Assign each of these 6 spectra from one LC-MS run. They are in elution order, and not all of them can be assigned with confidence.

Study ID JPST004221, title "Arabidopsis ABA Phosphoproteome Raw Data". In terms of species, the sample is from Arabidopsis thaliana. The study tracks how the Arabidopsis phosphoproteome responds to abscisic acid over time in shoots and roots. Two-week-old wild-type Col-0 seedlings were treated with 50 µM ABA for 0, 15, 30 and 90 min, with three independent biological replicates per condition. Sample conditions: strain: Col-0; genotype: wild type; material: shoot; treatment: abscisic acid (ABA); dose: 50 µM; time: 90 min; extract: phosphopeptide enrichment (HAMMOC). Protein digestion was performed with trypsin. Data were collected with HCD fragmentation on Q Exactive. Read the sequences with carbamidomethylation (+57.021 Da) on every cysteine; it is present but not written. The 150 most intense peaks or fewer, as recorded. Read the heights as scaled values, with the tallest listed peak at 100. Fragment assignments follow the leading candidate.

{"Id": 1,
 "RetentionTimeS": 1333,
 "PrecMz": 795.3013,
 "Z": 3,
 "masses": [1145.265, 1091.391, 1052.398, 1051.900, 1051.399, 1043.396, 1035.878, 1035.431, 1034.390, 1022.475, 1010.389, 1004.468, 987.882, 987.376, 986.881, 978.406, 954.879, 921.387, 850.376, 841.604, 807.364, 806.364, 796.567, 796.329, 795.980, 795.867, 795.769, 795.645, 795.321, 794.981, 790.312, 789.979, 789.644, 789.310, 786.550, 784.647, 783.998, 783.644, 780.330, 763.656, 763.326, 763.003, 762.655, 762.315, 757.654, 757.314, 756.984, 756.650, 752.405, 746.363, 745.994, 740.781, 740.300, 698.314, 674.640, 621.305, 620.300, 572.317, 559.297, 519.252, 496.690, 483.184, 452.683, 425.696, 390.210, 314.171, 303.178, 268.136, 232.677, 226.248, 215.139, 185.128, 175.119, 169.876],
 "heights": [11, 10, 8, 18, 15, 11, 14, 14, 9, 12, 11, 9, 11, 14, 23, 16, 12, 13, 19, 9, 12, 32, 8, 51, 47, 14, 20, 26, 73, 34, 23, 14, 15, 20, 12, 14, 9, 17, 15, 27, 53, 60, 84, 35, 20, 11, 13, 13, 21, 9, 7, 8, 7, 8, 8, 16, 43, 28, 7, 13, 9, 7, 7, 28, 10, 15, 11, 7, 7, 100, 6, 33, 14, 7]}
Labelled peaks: y1 +R 175.119, y2 +Q 303.178, y3 +S 390.210, y4 +E 519.252, y5 +T 620.300, y7 +GE 806.364, y8 +D 921.387, y9 +G 978.406, y10 +G 1035.431, b2 +AL 185.128, b3 +E 314.171, y8-NH3 2+ 452.683, y18-H3PO4 2+ 986.881, y19-H3PO4 2+ 1051.399, y19-H2O 2+ 1091.391, b14-H3PO4 2+ 740.781, y5 isotope 621.305, y7 isotope 807.364, y18-H3PO4 2+ isotope 987.376, y18-H3PO4 2+ 2nd isotope 987.882, y19-H3PO4 2+ isotope 1051.900, y19-H3PO4 2+ 2nd isotope 1052.398
Ranked matches:
#1 ALESM[Oxidation]M[Oxidation]KDES[Phospho]DGGDGETESQR - 0.80
#2 ALES[Phospho]M[Oxidation]M[Oxidation]KDESDGGDGETESQR - 0.15

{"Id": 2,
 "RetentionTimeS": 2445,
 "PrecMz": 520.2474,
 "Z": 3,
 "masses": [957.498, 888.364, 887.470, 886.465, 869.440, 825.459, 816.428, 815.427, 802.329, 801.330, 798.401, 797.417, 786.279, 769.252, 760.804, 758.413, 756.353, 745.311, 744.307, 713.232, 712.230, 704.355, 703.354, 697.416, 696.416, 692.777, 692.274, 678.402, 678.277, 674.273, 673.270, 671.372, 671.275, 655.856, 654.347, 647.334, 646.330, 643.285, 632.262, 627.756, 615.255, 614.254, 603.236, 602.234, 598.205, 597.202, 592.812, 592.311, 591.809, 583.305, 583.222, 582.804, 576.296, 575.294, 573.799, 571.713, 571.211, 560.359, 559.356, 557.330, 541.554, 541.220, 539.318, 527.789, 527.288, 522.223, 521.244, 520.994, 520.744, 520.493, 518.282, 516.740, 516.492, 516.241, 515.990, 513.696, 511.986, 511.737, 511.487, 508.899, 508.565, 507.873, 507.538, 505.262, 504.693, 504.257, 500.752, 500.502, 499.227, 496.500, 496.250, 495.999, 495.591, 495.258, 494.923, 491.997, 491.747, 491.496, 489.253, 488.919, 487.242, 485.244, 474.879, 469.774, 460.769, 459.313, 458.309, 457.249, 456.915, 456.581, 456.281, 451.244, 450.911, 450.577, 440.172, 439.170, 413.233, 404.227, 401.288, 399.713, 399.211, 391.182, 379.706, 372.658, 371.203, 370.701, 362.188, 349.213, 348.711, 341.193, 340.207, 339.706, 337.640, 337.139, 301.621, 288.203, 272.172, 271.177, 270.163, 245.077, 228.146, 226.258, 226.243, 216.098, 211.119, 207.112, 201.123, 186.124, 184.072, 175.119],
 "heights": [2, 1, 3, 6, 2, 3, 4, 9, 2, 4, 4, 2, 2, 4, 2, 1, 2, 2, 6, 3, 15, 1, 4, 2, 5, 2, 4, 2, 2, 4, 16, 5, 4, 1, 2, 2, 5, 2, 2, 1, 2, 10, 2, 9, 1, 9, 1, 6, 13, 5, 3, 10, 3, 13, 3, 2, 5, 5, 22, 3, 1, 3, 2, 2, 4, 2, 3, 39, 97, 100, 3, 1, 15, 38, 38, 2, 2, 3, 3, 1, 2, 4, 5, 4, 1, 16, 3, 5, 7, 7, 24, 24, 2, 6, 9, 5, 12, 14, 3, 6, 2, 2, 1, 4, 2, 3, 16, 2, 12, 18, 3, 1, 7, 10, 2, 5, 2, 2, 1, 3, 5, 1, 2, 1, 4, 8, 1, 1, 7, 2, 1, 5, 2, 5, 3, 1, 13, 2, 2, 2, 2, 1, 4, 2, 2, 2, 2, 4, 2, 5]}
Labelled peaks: y1 +R 175.119, y2 +P 272.172, y3 +S[Phospho] 439.170, y4 +Y 602.234, y4 2+ 301.621, y5 +A 673.270, y5 2+ 337.139, y6 +A 744.307, y6 2+ 372.658, y7 +G 801.330, y8 +S 888.364, b4 456.281, b5 +T 557.330, b6 +N 671.372, b7 2+ +S 379.706, b8 +G 815.427, b9 +A 886.465, b10 +A 957.498, y3-H3PO4 341.193, y4-H3PO4 504.257, y5-H3PO4 575.294, y6-H3PO4 646.330, y7-H3PO4 703.354, b5-H2O 539.318, b5-H2O 2+ 270.163, b6-NH3 654.347, b7-H2O 2+ 370.701, b8-H2O 797.417, b8-NH3 798.401, b8-H2O 2+ 399.211, b9-NH3 869.440, internal SGA 216.098, y5 2+ isotope 337.640, b7-H2O 2+ isotope 371.203, b8-H2O 2+ isotope 399.713, y3 isotope 440.172, y4-H3PO4 isotope 505.262, y5-H3PO4 isotope 576.296, y4 isotope 603.236, y6-H3PO4 isotope 647.334, y5 isotope 674.273, y7-H3PO4 isotope 704.355, y6 isotope 745.311, y7 isotope 802.329, b8 isotope 816.428, b9 isotope 887.470
Ranked matches:
#1 KLDVTNSGAAYS[Phospho]PR - 0.99

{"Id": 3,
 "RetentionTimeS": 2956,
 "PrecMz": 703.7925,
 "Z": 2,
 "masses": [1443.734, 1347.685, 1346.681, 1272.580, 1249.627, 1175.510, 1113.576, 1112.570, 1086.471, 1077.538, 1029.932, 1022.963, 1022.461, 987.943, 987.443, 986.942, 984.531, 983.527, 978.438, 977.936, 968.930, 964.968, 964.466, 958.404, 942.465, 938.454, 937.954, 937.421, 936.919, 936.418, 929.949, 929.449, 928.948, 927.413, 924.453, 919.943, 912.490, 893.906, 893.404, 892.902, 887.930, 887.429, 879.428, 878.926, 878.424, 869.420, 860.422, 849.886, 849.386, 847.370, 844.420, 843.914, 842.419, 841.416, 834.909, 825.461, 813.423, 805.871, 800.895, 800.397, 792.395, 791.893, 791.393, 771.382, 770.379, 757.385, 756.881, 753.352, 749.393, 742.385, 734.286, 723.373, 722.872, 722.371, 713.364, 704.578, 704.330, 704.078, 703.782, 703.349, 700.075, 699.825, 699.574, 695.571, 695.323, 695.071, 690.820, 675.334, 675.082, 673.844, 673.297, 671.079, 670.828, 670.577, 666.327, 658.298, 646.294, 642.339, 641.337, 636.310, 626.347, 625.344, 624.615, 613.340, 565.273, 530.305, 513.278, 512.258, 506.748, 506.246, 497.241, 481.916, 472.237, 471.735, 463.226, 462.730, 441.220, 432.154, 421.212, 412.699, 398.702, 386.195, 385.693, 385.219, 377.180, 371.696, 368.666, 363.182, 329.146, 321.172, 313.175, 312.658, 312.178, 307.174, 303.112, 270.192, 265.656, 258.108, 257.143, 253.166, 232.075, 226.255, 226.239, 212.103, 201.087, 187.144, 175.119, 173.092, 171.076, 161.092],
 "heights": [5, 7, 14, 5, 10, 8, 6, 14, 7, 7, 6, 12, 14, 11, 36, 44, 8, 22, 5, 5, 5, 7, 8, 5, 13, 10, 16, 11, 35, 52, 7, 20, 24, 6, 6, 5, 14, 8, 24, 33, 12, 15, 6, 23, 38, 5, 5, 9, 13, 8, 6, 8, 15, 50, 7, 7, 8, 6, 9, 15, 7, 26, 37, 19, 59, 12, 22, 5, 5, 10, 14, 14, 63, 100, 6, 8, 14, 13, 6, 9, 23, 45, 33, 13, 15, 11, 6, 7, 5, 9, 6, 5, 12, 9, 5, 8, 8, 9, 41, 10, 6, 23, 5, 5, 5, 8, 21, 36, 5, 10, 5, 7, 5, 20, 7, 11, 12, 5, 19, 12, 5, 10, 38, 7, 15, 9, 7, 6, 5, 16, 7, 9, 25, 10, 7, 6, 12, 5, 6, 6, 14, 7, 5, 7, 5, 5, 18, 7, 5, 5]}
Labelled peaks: y1 +R 175.119, y6 734.286, y7 +I 847.370, y10 +AEQ 1175.510, b2 +AC 232.075, b3 +A 303.112, b4 +E 432.154, b6 +QI 673.297, y5-H3PO4 565.273, y6-H3PO4 636.310, y7-H3PO4 749.393, y8-NH3 958.404, y10-H3PO4 1077.538
Ranked matches:
#1 ACAEQIASS[Phospho]FSR - 0.35
#2 ACAEQIAS[Phospho]SFSR - 0.35
#3 ACAEQIASSFS[Phospho]R - 0.20

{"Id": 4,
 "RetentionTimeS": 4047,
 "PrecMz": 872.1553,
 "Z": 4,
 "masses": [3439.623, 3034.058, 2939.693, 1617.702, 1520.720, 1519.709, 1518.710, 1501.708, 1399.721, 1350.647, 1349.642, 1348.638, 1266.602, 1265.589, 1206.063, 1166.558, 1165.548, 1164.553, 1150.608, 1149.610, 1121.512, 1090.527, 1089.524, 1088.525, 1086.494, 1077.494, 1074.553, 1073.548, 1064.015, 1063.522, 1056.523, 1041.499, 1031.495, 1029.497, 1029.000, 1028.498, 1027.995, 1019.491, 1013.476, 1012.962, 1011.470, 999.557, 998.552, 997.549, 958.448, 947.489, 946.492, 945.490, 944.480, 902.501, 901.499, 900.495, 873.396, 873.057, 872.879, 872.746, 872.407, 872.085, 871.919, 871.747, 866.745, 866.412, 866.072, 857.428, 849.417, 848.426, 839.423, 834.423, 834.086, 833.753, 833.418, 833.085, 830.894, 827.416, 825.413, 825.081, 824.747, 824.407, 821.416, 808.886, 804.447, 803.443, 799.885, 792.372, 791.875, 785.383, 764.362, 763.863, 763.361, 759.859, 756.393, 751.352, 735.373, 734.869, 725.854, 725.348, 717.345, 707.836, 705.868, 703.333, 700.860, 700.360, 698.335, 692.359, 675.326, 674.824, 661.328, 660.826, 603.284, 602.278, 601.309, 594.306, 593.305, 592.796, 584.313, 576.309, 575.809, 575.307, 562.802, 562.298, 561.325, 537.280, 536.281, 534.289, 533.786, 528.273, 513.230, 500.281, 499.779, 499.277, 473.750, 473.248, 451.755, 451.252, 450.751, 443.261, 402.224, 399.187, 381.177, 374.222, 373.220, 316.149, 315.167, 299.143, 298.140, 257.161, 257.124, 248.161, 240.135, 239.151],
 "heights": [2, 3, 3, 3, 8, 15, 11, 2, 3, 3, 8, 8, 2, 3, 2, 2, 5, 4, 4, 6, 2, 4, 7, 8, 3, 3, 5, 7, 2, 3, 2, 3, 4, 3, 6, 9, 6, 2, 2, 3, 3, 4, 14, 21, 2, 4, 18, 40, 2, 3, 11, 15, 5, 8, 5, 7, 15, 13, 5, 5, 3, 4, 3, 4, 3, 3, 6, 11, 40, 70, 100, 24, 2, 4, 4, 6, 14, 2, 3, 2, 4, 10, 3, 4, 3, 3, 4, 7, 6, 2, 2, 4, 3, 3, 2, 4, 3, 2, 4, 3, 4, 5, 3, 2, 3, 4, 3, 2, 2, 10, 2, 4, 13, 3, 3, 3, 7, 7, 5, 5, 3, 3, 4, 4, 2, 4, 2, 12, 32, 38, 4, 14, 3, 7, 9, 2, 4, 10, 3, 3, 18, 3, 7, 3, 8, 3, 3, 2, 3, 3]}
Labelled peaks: y2 +TK 248.161, y5 +ELA 561.325, y8 +SAE 848.426, y9 +P 945.490, y9 2+ 473.248, y10 +Q 1073.548, y11 2+ +Q 601.309, y13 +PT 1399.721, y13 2+ 700.360, y18 2+ 1012.962, b3 +[Acetyl]-ATT 316.149, b6 +TNA 602.278, b7 +T 703.333, b11 1077.494, y10-NH3 1056.523, y10-H2O 2+ 528.273, y11-NH3 2+ 592.796, y14-H3PO4 2+ 734.869, y16-H3PO4 2+ 849.417, y19-H3PO4 2+ 1027.995, b3-H2O 298.140, b4-H2O 399.187, b5-H2O 513.230, b10-H2O 958.448, b3-H2O isotope 299.143, y9 2+ isotope 473.750, b6 isotope 603.284, y13 2+ isotope 700.860, y14-H3PO4 2+ isotope 735.373, y9 isotope 946.492, y9 2nd isotope 947.489, y19-H3PO4 2+ isotope 1028.498, y19-H3PO4 2+ 2nd isotope 1029.000, y19-H3PO4 2+ 3rd isotope 1029.497, y10 isotope 1074.553
Ranked matches:
#1 [Acetyl]-ATTTNATTTATQQQTQTQS[Phospho]PTQQPSAEELATK - 0.90

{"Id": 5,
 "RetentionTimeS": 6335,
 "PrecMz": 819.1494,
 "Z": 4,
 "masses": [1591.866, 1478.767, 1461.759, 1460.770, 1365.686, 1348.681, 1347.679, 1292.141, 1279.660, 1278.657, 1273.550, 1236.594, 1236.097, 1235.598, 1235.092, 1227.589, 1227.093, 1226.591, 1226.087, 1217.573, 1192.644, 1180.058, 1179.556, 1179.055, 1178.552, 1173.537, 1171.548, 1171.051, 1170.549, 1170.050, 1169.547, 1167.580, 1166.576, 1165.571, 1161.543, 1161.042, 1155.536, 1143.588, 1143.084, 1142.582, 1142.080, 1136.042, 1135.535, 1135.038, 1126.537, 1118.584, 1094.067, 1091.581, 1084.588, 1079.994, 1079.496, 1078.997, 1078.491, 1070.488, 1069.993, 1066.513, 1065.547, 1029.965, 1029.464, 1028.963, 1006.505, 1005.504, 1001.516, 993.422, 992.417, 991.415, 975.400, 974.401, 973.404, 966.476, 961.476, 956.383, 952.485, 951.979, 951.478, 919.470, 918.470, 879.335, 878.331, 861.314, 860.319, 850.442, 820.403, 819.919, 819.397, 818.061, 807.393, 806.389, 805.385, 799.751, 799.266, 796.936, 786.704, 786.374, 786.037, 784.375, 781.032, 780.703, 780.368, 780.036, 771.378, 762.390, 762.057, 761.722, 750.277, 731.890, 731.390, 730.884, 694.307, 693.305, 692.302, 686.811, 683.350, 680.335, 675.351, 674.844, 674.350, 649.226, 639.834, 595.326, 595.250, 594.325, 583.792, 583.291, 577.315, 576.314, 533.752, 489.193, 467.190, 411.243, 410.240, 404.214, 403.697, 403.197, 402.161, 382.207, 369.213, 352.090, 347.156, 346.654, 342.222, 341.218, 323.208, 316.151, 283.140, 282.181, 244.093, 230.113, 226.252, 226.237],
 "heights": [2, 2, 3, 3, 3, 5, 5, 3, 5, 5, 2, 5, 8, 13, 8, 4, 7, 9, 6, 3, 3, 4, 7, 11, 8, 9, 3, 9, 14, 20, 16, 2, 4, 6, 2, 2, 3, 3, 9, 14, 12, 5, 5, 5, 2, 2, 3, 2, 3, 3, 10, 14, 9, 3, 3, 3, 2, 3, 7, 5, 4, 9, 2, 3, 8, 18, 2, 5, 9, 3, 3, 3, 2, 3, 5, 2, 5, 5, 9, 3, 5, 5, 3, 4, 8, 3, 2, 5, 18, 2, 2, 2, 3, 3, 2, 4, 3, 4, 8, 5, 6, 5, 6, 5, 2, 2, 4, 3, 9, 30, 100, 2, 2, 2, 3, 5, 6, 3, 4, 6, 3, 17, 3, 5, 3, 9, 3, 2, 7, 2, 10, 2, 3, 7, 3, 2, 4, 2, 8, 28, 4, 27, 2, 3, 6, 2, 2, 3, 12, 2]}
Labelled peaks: y3 +PPK 341.218, y5 +SS[Phospho] 595.250, y6 +P 692.302, y6 2+ 346.654, y7 +L 805.385, y7 2+ 403.197, y8 +L 918.470, y9 +S 1005.504, y10 +I 1118.584, y17 2+ 951.478, y21 2+ 1142.080, y21 3+ 761.722, b4 402.161, b5 +S 489.193, b6 +C 649.226, b7 +T 750.277, b8 +Q 878.331, b9 +L 991.415, b12 +PGQ 1273.550, b19 2+ 1028.963, b20 2+ +V 1078.491, b21 2+ +I 1135.038, b22 2+ +S 1178.552, b23 2+ +L 1235.092, y3-H2O 323.208, y4-H3PO4 410.240, y6-H3PO4 594.325, b8-H2O 860.319, b9-H2O 973.404, b22-H2O 2+ 1169.547, b23-H2O 2+ 1226.087, internal TQ 230.113, internal DQ 244.093, internal PGQ 283.140, internal PSS[Phospho] 352.090, internal PGQV 382.207, y3 isotope 342.222, y6 2+ isotope 347.156, y7 2+ isotope 403.697, y4-H3PO4 isotope 411.243, y6-H3PO4 isotope 595.326, y6 isotope 693.305, y6 2nd isotope 694.307, y21 3+ isotope 762.057, y21 3+ 2nd isotope 762.390, y7 isotope 806.389, y7 2nd isotope 807.393, b8 isotope 879.335, y8 isotope 919.470, y17 2+ isotope 951.979, y17 2+ 2nd isotope 952.485, b9-H2O isotope 974.401, b9-H2O 2nd isotope 975.400, b9 isotope 992.417, b9 2nd isotope 993.422, y9 isotope 1006.505, b19 2+ isotope 1029.464, b19 2+ 2nd isotope 1029.965, b20 2+ isotope 1078.997, b20 2+ 2nd isotope 1079.496, b20 2+ 3rd isotope 1079.994, b21 2+ isotope 1135.535, b21 2+ 2nd isotope 1136.042, y21 2+ isotope 1142.582, y21 2+ 2nd isotope 1143.084, y21 2+ 3rd isotope 1143.588, b22-H2O 2+ isotope 1170.050, b22-H2O 2+ 2nd isotope 1170.549, b22-H2O 2+ 3rd isotope 1171.051, b22 2+ isotope 1179.055, b22 2+ 2nd isotope 1179.556, b22 2+ 3rd isotope 1180.058, b23-H2O 2+ isotope 1226.591, b23-H2O 2+ 2nd isotope 1227.093, b23-H2O 2+ 3rd isotope 1227.589, b23 2+ isotope 1235.598, b23 2+ 2nd isotope 1236.097, b23 2+ 3rd isotope 1236.594
Ranked matches:
#1 GTDQSCTQLPGQVFNQHSAVISLLPSS[Phospho]PPK - 0.98

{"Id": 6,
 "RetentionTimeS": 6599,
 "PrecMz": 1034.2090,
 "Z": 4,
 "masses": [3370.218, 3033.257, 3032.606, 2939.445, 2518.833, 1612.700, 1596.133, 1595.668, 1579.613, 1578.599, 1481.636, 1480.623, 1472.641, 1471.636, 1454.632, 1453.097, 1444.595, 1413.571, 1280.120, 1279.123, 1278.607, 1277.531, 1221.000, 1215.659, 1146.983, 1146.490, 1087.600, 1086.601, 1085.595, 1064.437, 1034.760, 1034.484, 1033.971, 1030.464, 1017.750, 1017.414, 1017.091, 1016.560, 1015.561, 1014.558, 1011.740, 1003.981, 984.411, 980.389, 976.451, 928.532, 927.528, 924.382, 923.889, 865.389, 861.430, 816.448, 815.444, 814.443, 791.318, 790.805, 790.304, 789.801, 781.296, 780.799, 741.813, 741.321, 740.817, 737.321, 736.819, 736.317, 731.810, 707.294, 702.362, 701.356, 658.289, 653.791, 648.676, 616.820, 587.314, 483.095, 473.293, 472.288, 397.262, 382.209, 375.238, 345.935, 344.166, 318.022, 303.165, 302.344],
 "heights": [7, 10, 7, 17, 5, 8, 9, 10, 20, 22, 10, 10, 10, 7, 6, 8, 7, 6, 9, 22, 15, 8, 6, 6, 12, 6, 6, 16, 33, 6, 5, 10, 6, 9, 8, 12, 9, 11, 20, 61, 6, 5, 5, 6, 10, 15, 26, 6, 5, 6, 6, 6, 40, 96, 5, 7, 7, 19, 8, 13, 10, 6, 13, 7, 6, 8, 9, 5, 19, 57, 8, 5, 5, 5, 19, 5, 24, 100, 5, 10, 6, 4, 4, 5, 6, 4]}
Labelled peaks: y3 +SIR 375.238, y4 +P 472.288, y5 +D 587.314, y6 +N 701.356, y7 +L 814.443, y8 +I 927.528, y9 +S 1014.558, y10 +A 1085.595, y11 2+ +M[Oxidation] 616.820, y23 2+ 1278.607, b3 +SSK 303.165, b7 2+ 344.166, b16 1578.599, b16 2+ 789.801, b20 2+ 980.389, b23 2+ +FNA 1146.490, b25 2+ +FD 1277.531, b4-H2O 382.209, b15-H2O 1413.571, b16-H3PO4 1480.623, b16-H3PO4 2+ 740.817, b16-H2O 2+ 780.799, y4 isotope 473.293, y6 isotope 702.362, b16-H3PO4 2+ isotope 741.321, b16-H2O 2+ isotope 781.296, b16 2+ isotope 790.304, b16 2+ 2nd isotope 790.805, y7 isotope 815.444, y7 2nd isotope 816.448, y8 isotope 928.532, y9 isotope 1015.561, y9 2nd isotope 1016.560, y10 isotope 1086.601, y10 2nd isotope 1087.600, b23 2+ isotope 1146.983, b16-H3PO4 isotope 1481.636, b16 isotope 1579.613
Ranked matches:
#1 SSKPESAS[Phospho]GSSTSSAM[Oxidation]PGLNFNAFDFSNM[Oxidation]ASILNDPSIR - 0.20
#2 SSKPESASGS[Phospho]STSSAM[Oxidation]PGLNFNAFDFSNM[Oxidation]ASILNDPSIR - 0.15
#3 SSKPESASGSS[Phospho]TSSAM[Oxidation]PGLNFNAFDFSNM[Oxidation]ASILNDPSIR - 0.10
#4 SSKPESASGSSTS[Phospho]SAM[Oxidation]PGLNFNAFDFSNM[Oxidation]ASILNDPSIR - 0.10
#5 something unlisted - 0.45